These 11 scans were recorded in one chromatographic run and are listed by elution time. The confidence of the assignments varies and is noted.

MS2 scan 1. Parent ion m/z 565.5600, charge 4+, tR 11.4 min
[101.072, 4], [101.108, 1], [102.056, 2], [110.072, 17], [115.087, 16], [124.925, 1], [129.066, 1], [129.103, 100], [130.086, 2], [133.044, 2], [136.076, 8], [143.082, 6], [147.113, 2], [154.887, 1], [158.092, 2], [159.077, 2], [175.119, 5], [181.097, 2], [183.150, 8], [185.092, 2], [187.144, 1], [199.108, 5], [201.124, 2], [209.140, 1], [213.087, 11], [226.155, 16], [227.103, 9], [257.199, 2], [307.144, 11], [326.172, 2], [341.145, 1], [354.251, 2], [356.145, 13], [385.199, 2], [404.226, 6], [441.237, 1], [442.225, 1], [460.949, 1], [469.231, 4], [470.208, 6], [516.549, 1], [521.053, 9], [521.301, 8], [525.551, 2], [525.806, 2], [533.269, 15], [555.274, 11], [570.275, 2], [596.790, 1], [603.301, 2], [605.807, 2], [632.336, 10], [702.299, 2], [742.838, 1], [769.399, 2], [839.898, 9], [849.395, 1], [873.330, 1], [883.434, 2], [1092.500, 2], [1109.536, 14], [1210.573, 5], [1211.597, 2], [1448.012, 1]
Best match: KVPKKPEEITPENHVEGTAR (90%)
Neutral mass: 2258.211 Da
Stretches of unproven order: K1-K5, P6-I9, P11-E12, G17-A19
Explained peaks:
m/z 101.108: a_1
m/z 102.056: immonium E
m/z 110.072: immonium H
m/z 158.092: y_1-NH3
m/z 175.119: y_1
m/z 341.145: PEN internal
m/z 354.251: PKK internal
m/z 356.145: PEE internal
m/z 385.199: y_7^2+
m/z 404.226: y_4
m/z 441.237: EITP internal
m/z 442.225: y_8^2+
m/z 469.231: PEEI internal
m/z 533.269: y_5
m/z 555.274: y_10^2+
m/z 570.275: PEEIT internal
m/z 596.790: y_11-H2O^2+
m/z 632.336: y_6
m/z 769.399: y_7
m/z 839.898: y_15^2+
m/z 883.434: y_8
m/z 1092.500: y_10-NH3
m/z 1109.536: y_10
m/z 1210.573: y_11

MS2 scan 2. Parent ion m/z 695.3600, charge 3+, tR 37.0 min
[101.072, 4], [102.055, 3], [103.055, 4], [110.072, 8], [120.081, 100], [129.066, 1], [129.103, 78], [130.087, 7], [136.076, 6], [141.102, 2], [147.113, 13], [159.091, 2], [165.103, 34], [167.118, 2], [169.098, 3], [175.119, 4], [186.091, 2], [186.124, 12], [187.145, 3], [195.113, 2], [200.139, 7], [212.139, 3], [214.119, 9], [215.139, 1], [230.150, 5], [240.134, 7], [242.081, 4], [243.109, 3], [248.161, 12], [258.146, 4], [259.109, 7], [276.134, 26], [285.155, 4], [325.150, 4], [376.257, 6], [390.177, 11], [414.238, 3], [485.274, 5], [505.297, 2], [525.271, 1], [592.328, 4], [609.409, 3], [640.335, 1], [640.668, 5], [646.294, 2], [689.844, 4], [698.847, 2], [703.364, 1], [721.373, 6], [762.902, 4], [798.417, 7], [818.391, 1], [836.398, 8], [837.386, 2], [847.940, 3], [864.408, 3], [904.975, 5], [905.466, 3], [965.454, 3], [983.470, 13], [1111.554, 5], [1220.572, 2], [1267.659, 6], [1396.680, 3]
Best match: FQNVAKEGVKFDESEKTK (99%)
Neutral mass: 2083.058 Da
Stretches of unproven order: F1-Q2, G8-V9
Explained peaks:
m/z 101.072: immonium Q
m/z 102.055: immonium E
m/z 120.081: immonium F
m/z 129.103: y_1-H2O
m/z 130.087: y_1-NH3
m/z 147.113: y_1
m/z 186.124: NV-CO internal
m/z 200.139: AK internal
m/z 214.119: NV internal
m/z 230.150: y_2-H2O
m/z 240.134: KE-H2O internal
m/z 243.109: QN internal
m/z 248.161: y_2
m/z 258.146: KE internal
m/z 259.109: b_2-NH3
m/z 276.134: b_2
m/z 285.155: NVA internal
m/z 376.257: y_3
m/z 390.177: b_3
m/z 414.238: KEGV internal
m/z 505.297: y_4
m/z 592.328: y_5
m/z 689.844: y_12-H2O^2+
m/z 698.847: y_12^2+
m/z 703.364: y_6-H2O
m/z 721.373: y_6
m/z 762.902: y_13^2+
m/z 798.417: y_14^2+
m/z 818.391: y_7-H2O
m/z 836.398: y_7
m/z 847.940: y_15^2+
m/z 904.975: y_16^2+
m/z 965.454: y_8-H2O
m/z 983.470: y_8
m/z 1111.554: y_9
m/z 1267.659: y_11
m/z 1396.680: y_12

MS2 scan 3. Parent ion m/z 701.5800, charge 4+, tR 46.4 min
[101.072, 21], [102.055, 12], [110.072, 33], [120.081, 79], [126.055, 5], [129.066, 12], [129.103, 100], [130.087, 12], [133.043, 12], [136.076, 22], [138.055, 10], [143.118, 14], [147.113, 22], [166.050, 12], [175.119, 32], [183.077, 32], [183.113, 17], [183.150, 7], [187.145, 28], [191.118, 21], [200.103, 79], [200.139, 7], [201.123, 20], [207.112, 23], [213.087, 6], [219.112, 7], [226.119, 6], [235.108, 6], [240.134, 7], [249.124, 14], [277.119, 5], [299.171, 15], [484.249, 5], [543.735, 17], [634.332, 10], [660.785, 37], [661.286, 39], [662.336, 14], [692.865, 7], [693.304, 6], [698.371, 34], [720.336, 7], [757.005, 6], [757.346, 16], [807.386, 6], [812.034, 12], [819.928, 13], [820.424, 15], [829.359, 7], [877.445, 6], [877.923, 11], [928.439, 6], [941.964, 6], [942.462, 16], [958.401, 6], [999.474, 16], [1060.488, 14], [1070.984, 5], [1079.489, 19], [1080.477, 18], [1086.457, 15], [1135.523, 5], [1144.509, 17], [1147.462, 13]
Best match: AQVAFEC[Carbamidomethyl]DEDKDEREAPPREGNLK (90%)
Neutral mass: 2802.291 Da
Stretches of unproven order: A1-Q2, F5-E6, K11-D12, E13-L23
Explained peaks:
m/z 101.072: immonium Q
m/z 102.055: immonium E
m/z 120.081: immonium F
m/z 129.103: y_1-H2O
m/z 130.087: y_1-NH3
m/z 133.043: immonium C(cam)
m/z 147.113: y_1
m/z 183.077: b_2-NH3
m/z 200.103: b_2
m/z 299.171: b_3
m/z 698.371: y_12^2+
m/z 812.034: y_20^3+
m/z 819.928: y_14^2+
m/z 820.424: y_14^2+ isotope
m/z 877.445: y_15^2+
m/z 941.964: y_16^2+
m/z 999.474: y_17^2+
m/z 1070.984: y_18-NH3^2+
m/z 1079.489: y_18^2+

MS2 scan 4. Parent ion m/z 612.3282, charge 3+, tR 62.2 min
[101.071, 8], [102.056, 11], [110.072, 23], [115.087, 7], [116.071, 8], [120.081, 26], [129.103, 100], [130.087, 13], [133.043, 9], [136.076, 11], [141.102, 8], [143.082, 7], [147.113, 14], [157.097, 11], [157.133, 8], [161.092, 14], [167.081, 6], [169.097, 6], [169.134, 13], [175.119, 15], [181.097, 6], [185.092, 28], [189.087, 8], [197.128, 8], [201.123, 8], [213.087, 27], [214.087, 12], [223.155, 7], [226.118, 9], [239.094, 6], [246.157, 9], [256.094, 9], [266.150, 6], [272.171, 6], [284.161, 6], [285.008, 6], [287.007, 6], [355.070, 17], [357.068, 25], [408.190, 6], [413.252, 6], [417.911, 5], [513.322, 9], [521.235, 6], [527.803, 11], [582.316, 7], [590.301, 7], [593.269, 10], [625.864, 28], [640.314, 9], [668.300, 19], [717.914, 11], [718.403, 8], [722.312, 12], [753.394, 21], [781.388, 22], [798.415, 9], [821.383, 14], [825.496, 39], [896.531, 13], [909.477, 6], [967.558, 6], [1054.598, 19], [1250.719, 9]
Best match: TSPDPSPVSAAPSKAGLPR (99%)
Neutral mass: 1833.963 Da
Stretches of unproven order: T1-S2, P3-D4, P5-S6, P7-V8, P12-L17
Explained peaks:
m/z 161.092: a_2
m/z 175.119: y_1
m/z 189.087: b_2
m/z 266.150: SPV-H2O internal
m/z 272.171: y_2
m/z 284.161: SPV internal
m/z 413.252: y_8^2+
m/z 527.803: y_11^2+
m/z 625.864: y_13^2+
m/z 717.914: y_15^2+
m/z 825.496: y_8
m/z 896.531: y_9
m/z 967.558: y_10
m/z 1054.598: y_11
m/z 1250.719: y_13

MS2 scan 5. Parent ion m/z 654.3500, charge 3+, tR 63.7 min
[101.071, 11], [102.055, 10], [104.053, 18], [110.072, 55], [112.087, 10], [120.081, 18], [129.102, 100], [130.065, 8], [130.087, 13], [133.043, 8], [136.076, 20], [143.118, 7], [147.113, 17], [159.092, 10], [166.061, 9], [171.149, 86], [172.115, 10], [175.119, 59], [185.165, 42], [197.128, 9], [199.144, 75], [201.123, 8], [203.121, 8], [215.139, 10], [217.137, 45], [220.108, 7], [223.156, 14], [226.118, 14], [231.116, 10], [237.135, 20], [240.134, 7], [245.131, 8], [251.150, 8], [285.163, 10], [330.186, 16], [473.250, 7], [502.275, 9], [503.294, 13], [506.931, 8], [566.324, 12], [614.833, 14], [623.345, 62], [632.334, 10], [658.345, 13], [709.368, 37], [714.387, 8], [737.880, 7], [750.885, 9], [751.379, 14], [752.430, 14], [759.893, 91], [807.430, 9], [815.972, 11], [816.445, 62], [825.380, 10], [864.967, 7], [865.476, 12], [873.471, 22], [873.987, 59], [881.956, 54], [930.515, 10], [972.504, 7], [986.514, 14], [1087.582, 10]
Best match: VVMITGDNKGTAVAIC[Carbamidomethyl]RR (90%)
Neutral mass: 1960.028 Da
Stretches of unproven order: G6-D7, G10-R17
Explained peaks:
m/z 104.053: immonium M
m/z 112.087: immonium R-NH3
m/z 133.043: immonium C(cam)
m/z 171.149: a_2
m/z 175.119: y_1
m/z 197.128: IT-H2O internal
m/z 199.144: b_2
m/z 203.121: VM-CO internal
m/z 215.139: IT internal
m/z 217.137: MI-CO internal
m/z 231.116: VM internal
m/z 245.131: MI internal
m/z 330.186: b_3
m/z 502.275: y_9^2+
m/z 566.324: y_10^2+
m/z 614.833: y_11-NH3^2+
m/z 623.345: y_11^2+
m/z 658.345: y_5-NH3
m/z 709.368: y_13^2+
m/z 750.885: y_14-H2O^2+
m/z 751.379: y_14-NH3^2+
m/z 759.893: y_14^2+
m/z 807.430: y_15-H2O^2+
m/z 881.956: y_16^2+
m/z 986.514: y_9-NH3

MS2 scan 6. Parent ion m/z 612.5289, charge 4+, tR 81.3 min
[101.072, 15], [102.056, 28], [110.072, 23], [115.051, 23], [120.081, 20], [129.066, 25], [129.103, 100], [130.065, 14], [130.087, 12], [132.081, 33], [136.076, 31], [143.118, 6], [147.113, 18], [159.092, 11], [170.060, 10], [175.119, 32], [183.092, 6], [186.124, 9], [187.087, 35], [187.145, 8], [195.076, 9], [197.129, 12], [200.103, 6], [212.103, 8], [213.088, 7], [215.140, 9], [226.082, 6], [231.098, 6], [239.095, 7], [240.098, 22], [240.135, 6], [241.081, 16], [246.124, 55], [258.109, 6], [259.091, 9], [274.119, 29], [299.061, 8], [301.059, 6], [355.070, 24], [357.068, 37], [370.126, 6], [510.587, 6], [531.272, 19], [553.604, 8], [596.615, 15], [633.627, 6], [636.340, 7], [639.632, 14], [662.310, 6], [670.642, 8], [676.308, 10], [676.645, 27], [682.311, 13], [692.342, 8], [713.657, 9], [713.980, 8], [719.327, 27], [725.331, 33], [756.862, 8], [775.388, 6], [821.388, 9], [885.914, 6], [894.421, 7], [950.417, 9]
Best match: SWEQEEEEEEVRAREPGMAR (90%)
Neutral mass: 2446.086 Da
Stretches of unproven order: S1-W2, E10-E15, P16-A19
Explained peaks:
m/z 101.072: immonium Q
m/z 102.056: immonium E
m/z 159.092: immonium W
m/z 175.119: y_1
m/z 246.124: a_2
m/z 274.119: b_2
m/z 510.587: y_13^3+
m/z 531.272: y_5
m/z 553.604: y_14^3+
m/z 596.615: y_15^3+
m/z 636.340: y_11^2+
m/z 639.632: y_16^3+
m/z 682.311: y_17^3+
m/z 692.342: y_12-NH3^2+
m/z 725.331: y_18^3+
m/z 756.862: y_13-NH3^2+
m/z 821.388: y_14-NH3^2+
m/z 885.914: y_15-NH3^2+
m/z 894.421: y_15^2+

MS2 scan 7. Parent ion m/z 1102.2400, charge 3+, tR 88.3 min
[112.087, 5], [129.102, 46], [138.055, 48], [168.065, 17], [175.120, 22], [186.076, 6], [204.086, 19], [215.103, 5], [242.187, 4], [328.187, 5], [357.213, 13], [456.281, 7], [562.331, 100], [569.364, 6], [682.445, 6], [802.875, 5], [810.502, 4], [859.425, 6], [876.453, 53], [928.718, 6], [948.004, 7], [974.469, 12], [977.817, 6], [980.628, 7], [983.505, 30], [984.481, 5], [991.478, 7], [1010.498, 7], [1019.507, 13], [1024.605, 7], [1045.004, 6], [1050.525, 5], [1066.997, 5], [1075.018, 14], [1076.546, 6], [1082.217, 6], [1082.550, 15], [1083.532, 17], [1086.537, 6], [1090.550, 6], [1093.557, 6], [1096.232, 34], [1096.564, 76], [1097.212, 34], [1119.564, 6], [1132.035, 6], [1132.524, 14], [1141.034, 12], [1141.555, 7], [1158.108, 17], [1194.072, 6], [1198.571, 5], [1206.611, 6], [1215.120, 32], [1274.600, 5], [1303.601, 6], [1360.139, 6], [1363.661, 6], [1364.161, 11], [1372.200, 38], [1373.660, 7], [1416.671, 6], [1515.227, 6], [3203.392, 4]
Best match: LKDVLLQVDDERRNAEQYKDQADKASTR (99%)
Neutral mass: 3303.698 Da
Stretches of unproven order: L1-K2, E11-E16, Q17-Y18, Q21-D23, K24-T27
Explained peaks:
m/z 112.087: immonium R-NH3
m/z 175.120: y_1
m/z 215.103: DV internal
m/z 242.187: b_2
m/z 328.187: DVL internal
m/z 357.213: b_3
m/z 456.281: b_4
m/z 562.331: y_5
m/z 569.364: b_5
m/z 682.445: b_6
m/z 810.502: b_7
m/z 859.425: y_8-NH3
m/z 876.453: y_8
m/z 948.004: b_16^2+
m/z 974.469: y_9-NH3
m/z 991.478: y_9
m/z 1010.498: y_17-NH3^2+
m/z 1024.605: b_9
m/z 1075.018: y_18-NH3^2+
m/z 1083.532: y_18^2+
m/z 1093.557: b_18^2+
m/z 1096.232: prec-H2O^3+
m/z 1096.564: prec-NH3^3+
m/z 1119.564: y_10
m/z 1132.035: y_19-H2O^2+
m/z 1132.524: y_19-NH3^2+
m/z 1141.034: y_19^2+
m/z 1198.571: y_20^2+
m/z 1206.611: b_20-NH3^2+
m/z 1215.120: b_20^2+
m/z 1303.601: y_22-NH3^2+
m/z 1360.139: y_23-NH3^2+
m/z 1363.661: b_23-NH3^2+
m/z 1364.161: b_23-NH3^2+ isotope
m/z 1372.200: b_23^2+
m/z 1416.671: y_24-NH3^2+

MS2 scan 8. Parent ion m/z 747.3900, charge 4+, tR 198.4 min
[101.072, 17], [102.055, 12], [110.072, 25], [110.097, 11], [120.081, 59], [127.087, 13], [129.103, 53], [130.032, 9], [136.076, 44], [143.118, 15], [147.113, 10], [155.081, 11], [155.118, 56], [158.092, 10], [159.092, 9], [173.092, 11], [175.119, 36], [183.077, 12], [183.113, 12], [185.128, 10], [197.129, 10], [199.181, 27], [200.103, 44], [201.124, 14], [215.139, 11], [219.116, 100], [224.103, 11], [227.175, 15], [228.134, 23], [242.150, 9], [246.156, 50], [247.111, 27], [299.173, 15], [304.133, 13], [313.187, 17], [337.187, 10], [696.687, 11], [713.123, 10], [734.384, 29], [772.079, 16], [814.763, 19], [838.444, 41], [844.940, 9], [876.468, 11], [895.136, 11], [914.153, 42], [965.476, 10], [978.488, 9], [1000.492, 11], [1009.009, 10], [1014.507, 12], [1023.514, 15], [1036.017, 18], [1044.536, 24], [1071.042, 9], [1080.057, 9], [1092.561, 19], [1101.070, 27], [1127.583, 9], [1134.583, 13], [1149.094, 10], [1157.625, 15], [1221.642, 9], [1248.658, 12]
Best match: M[Oxidation]VGGIAQIIAAQEEMLRKERELEEAR (90%)
Neutral mass: 2985.531 Da
Stretches of unproven order: M1-V2, G4-I5, A11-E13, E14-E24
Explained peaks:
m/z 101.072: immonium Q
m/z 102.055: immonium E
m/z 158.092: y_1-NH3
m/z 175.119: y_1
m/z 183.113: b_2-CH4SO
m/z 185.128: IA internal
m/z 199.181: II-CO internal
m/z 200.103: AQ internal
m/z 219.116: a_2
m/z 227.175: II internal
m/z 228.134: GGI internal
m/z 242.150: QI internal
m/z 246.156: y_2
m/z 247.111: b_2
m/z 299.173: GGIA internal
m/z 304.133: b_3
m/z 313.187: IAQ internal
m/z 696.687: y_17^3+
m/z 734.384: y_18^3+
m/z 772.079: y_19^3+
m/z 814.763: y_20^3+
m/z 838.444: y_21^3+
m/z 844.940: y_13^2+
m/z 895.136: y_23^3+
m/z 914.153: y_24^3+
m/z 1000.492: y_16-NH3^2+
m/z 1009.009: y_16^2+
m/z 1036.017: y_17-NH3^2+
m/z 1044.536: y_17^2+
m/z 1092.561: y_18-NH3^2+
m/z 1101.070: y_18^2+
m/z 1149.094: y_19-NH3^2+
m/z 1157.625: y_19^2+
m/z 1221.642: y_20^2+
m/z 1248.658: y_21-NH3^2+

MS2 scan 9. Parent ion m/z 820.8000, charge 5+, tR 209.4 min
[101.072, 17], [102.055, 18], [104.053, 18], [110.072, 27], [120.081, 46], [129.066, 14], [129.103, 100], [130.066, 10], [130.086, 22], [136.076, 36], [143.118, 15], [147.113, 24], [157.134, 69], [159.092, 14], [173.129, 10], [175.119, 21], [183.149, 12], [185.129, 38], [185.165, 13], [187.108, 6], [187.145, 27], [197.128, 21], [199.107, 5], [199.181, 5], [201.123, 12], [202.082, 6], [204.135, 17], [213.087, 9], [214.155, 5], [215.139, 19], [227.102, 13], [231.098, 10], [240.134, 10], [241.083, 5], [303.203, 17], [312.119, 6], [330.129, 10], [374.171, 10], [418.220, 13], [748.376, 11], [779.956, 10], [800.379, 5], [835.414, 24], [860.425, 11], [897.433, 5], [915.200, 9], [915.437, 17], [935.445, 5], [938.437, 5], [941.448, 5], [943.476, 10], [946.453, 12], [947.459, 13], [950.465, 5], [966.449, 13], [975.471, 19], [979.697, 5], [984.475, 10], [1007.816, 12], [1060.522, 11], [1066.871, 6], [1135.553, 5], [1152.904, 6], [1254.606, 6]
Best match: ALEEAMEQKAELERLNKQFRTEMEDLMSSKDDVGK as its M+1 isotope (20%); or ALEEAMEQKAELERLN[Deamidated]KQFRTEMEDLMSSKDDVGK (20%); or ALEEAMEQ[Deamidated]KAELERLNKQFRTEMEDLMSSKDDVGK (10%); or ALEEAMEQKAELERLNKQ[Deamidated]FRTEMEDLMSSKDDVGK (10%); or other (40%)
Neutral mass: 4098.964 Da (M+1 peak)
Explained peaks, assuming the first:
m/z 101.072: immonium Q
m/z 102.055: immonium E
m/z 104.053: immonium M
m/z 120.081: immonium F
m/z 129.103: y_1-H2O
m/z 130.086: y_1-NH3
m/z 147.113: y_1
m/z 157.134: a_2
m/z 185.129: b_2
m/z 187.108: y_2-NH3
m/z 204.135: y_2
m/z 303.203: y_3
m/z 312.119: EEA-H2O internal
m/z 330.129: EEA internal
m/z 748.376: y_7
m/z 835.414: y_8
m/z 966.449: y_9

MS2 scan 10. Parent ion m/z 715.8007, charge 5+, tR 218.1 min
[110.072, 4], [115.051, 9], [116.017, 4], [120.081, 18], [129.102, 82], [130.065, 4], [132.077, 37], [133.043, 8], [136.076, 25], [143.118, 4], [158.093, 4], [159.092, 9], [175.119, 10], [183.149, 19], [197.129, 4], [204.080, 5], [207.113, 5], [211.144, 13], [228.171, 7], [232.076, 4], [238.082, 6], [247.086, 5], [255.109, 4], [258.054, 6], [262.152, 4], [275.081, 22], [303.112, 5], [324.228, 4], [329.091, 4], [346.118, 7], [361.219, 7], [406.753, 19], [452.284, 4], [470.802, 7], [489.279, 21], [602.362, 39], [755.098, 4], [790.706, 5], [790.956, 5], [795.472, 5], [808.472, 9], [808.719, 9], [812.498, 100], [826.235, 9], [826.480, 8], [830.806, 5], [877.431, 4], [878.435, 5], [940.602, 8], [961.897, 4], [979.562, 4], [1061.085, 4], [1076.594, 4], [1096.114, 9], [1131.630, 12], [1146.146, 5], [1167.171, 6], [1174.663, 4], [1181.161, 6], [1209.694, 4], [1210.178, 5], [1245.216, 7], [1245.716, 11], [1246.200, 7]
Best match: NC[Carbamidomethyl]AAYLKLRNWQWWRLFTKVKPLLQVSR (90%)
Neutral mass: 3573.967 Da
Stretches of unproven order: N1-C2, A4-V20, P22-L23
Explained peaks:
m/z 120.081: immonium F
m/z 133.043: immonium C(cam)
m/z 136.076: immonium Y
m/z 158.093: y_1-NH3
m/z 159.092: immonium W
m/z 175.119: y_1
m/z 183.149: PL-CO internal
m/z 204.080: C[Carbamidomethyl]A-CO internal
m/z 211.144: PL internal
m/z 228.171: KV internal
m/z 232.076: C[Carbamidomethyl]A internal
m/z 247.086: a_2
m/z 258.054: b_2-NH3
m/z 262.152: y_2
m/z 275.081: b_2
m/z 303.112: C[Carbamidomethyl]AA internal
m/z 324.228: PLL internal
m/z 329.091: b_3-NH3
m/z 346.118: b_3
m/z 361.219: y_3
m/z 406.753: y_7^2+
m/z 452.284: PLLQ internal
m/z 470.802: y_8^2+
m/z 489.279: y_4
m/z 602.362: y_5
m/z 795.472: y_7-NH3
m/z 812.498: y_7
m/z 940.602: y_8

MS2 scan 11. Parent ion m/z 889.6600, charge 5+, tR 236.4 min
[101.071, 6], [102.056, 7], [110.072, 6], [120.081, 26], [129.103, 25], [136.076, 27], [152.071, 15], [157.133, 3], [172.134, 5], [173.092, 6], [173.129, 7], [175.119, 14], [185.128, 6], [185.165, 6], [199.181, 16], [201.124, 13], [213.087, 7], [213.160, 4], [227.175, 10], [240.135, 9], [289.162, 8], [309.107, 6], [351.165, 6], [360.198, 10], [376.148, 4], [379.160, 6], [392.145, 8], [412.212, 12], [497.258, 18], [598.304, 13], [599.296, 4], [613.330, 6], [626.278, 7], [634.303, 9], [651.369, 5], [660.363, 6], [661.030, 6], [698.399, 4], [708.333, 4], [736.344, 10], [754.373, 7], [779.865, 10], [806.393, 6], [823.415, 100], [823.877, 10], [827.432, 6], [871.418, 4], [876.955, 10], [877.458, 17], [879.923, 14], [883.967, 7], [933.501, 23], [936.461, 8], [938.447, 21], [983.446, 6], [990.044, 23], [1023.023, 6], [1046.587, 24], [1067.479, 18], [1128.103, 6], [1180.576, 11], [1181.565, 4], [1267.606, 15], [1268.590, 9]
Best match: QKAEADKNDKSVKDLVILLYETALLSSGFSLEDPQTHANR (90%)
Neutral mass: 4443.264 Da
Stretches of unproven order: Q1-A23, L25-S26, G28-F29, P34-Q35
Explained peaks:
m/z 101.071: a_1
m/z 102.056: immonium E
m/z 110.072: immonium H
m/z 120.081: b_2-H2O^2+
m/z 136.076: immonium Y
m/z 157.133: AL-CO internal
m/z 173.092: TA internal
m/z 173.129: LS-CO internal
m/z 175.119: y_1
m/z 185.128: AL internal
m/z 185.165: LV-CO internal
m/z 199.181: IL-CO internal
m/z 201.124: LS internal
m/z 213.087: DP internal
m/z 213.160: LV internal
m/z 227.175: IL internal
m/z 240.135: b_2-NH3
m/z 289.162: y_2
m/z 360.198: y_3
m/z 379.160: SSGF internal
m/z 412.212: y_7^2+
m/z 497.258: y_4
m/z 598.304: y_5
m/z 599.296: b_11-H2O^2+
m/z 626.278: b_6-NH3
m/z 634.303: y_11^2+
m/z 736.344: y_13^2+
m/z 754.373: b_7-NH3
m/z 779.865: y_14^2+
m/z 806.393: y_7-NH3
m/z 823.415: y_7
m/z 827.432: b_15-NH3^2+
m/z 871.418: y_16-NH3^2+
m/z 876.955: b_16-NH3^2+
m/z 877.458: b_16-NH3^2+ isotope
m/z 879.923: y_16^2+
m/z 933.501: b_17-NH3^2+
m/z 936.461: y_17^2+
m/z 938.447: y_8
m/z 983.446: b_9-NH3
m/z 990.044: b_18-NH3^2+
m/z 1046.587: b_19-NH3^2+
m/z 1067.479: y_9
m/z 1180.576: y_10
m/z 1267.606: y_11

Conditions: The sample originates from Homo sapiens. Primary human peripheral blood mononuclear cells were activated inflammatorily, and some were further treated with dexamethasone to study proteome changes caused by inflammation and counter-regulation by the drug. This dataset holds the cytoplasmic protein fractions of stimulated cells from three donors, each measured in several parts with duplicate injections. Conditions of this sample: material: peripheral blood mononuclear cells; treatment: inflammatory stimulation; extract: cytoplasmic protein fraction; method: Q Exactive, shotgun LC-MS/MS. Peptides were generated by digestion with trypsin. Fragmentation was done with HCD.